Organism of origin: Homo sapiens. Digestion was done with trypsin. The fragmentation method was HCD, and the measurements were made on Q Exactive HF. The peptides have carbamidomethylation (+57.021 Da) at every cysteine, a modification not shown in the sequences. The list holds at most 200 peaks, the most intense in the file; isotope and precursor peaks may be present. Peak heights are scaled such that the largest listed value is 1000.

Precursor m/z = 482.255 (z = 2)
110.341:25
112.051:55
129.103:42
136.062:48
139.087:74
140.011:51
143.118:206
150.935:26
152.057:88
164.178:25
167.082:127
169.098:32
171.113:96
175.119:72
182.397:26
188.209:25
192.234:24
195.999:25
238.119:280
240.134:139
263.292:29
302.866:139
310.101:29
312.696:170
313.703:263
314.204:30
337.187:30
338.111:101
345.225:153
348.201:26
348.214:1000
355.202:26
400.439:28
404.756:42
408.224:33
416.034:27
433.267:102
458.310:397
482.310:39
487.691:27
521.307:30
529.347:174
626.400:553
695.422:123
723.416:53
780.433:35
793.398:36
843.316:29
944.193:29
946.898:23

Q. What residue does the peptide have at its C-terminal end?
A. Arginine, R.

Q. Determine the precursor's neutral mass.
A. 962.495 Da, from (m/z − 1.00728) × 2.

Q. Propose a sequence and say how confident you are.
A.
#1 GLS[+79.9663]PALGLR | 99%

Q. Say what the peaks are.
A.
a2	143.12
int. PA	169.10
b2	171.11
y1	175.12
b3-H3PO4	240.13
y6²⁺	313.70
y6²⁺ 13C	314.20
b4-H3PO4	337.19
b3	338.11
y3	345.23
y7-H3PO4²⁺	348.21
y8-H3PO4²⁺	404.76
b5-H3PO4	408.22
precursor-H3PO4²⁺	433.27
y4	458.31
b6-H3PO4	521.31
y5	529.35
y6	626.40
y7-H3PO4	695.42
y7	793.40